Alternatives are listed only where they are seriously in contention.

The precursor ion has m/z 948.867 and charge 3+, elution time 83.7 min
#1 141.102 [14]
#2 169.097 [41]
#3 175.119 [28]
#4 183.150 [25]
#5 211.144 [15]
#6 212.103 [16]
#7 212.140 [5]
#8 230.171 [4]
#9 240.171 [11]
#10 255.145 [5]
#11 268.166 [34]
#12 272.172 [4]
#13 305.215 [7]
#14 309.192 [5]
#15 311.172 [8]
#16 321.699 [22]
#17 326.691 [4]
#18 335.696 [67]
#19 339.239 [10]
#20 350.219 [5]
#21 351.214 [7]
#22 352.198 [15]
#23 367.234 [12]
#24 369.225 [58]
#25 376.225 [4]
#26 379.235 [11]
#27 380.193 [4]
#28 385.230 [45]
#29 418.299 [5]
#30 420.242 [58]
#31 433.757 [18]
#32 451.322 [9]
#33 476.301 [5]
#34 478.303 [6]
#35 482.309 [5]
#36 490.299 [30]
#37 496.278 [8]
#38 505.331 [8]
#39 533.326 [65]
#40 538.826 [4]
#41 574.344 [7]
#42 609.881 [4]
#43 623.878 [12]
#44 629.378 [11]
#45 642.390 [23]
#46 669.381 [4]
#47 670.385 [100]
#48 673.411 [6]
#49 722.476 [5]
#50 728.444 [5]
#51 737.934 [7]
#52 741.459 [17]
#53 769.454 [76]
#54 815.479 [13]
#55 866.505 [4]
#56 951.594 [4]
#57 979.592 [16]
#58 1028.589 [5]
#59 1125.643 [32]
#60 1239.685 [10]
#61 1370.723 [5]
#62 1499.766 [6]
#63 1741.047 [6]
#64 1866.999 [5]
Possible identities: {"(tmtpro)-DLHVPIPAVVEMNPNVSVFIPPR": "99%"}
Molecular formula: C125[13C]7H211N31[15N]2O34S; Calculated mass: 2843.5692 Da; Explained intensity: 90%; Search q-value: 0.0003; Residues the ladder does not order: N15-V16
Fragment annotation: 141.102 is int. PA-CO, 169.097 is int. PA, 175.119 is y1+, 183.150 is int. PI-CO, 211.144 is int. PI, 212.103 is int. NP, 255.145 is y2-NH3+, 268.166 is int. PAV, 272.172 is y2+, 305.215 is tag ion, 311.172 is int. PNV, 326.691 is b3-H2O++, 335.696 is b3++, 350.219 is int. LHV, 351.214 is y3-H2O+, 352.198 is y3-NH3+, 367.234 is int. PAVV, 369.225 is y3+, 376.225 is b4-H2O++, 379.235 is int. PIPA, 385.230 is b4++, 420.242 is b1+, 433.757 is b5++, 478.303 is int. PIPAV, 482.309 is y4+, 490.299 is b6++, 496.278 is int. PAVVE, 505.331 is a2+, 533.326 is b2+, 538.826 is b7++, 574.344 is b8++, 623.878 is b9++, 629.378 is y5+, 642.390 is a3+, 670.385 is b3+, 673.411 is b10++, 728.444 is y6+, 737.934 is b11++, 741.459 is a4+, 769.454 is b4+, 815.479 is y7+, 866.505 is b5+, 951.594 is a6+, 979.592 is b6+, 1028.589 is y9+, 1125.643 is y10+, 1239.685 is y11+, 1370.723 is y12+, 1499.766 is y13+

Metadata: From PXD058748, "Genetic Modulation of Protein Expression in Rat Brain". The sample material stems from Rattus norvegicus. Protease for the digest: trypsin. The measurements used Orbitrap Fusion as the mass spectrometer and HCD for fragmentation.